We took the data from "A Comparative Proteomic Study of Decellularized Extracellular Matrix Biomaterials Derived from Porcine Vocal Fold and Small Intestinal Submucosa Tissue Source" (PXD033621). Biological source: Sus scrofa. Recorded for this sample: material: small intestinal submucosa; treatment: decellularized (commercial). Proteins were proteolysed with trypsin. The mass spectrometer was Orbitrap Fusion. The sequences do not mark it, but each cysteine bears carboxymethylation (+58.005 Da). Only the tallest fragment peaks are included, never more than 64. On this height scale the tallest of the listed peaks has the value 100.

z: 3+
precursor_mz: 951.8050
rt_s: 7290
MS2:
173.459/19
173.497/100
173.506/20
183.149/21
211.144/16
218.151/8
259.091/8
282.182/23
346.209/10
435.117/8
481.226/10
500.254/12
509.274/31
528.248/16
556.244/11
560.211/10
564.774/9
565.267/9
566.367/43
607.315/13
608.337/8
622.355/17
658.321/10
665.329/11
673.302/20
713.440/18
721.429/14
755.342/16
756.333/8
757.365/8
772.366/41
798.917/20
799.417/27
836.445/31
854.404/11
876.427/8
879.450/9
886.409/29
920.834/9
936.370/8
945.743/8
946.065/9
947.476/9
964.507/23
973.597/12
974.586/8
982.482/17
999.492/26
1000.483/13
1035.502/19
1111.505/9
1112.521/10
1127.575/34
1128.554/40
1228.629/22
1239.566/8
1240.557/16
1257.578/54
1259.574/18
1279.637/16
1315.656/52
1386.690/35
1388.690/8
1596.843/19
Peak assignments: 218.151 y2 +AK, 346.209 y3 +Q, 509.274 y4 +Y, 622.355 y5 +L, 721.429 y6 +V, 836.445 y7 +D, 964.507 y8 +Q, 1127.575 y9 +Y, 1228.629 y10 +T, 1315.656 y11 +S, 658.321 y11(2+), 1386.690 y12 +A, 1596.843 y14 +PL, 798.917 y14(2+), 560.211 b5, 673.302 b6 +L, 772.366 b7 +V, 886.409 b8 +N, 999.492 b9 +L, 1257.578 b11 +EE, 947.476 y8-17, 755.342 b7-17, 1111.505 b10-17, 1239.566 b11-18, 1240.557 b11-17, 183.149 internal PL-28, 211.144 internal PL, 259.091 internal EE, 282.182 internal PLA, 799.417 y14(2+) 13C
Likeliest peptide: NP[+15.9949]NAM[+15.9949]LVNLEEPLASTYQDVLYQAK [fair, 70%]
Observed mass: 2852.393 Da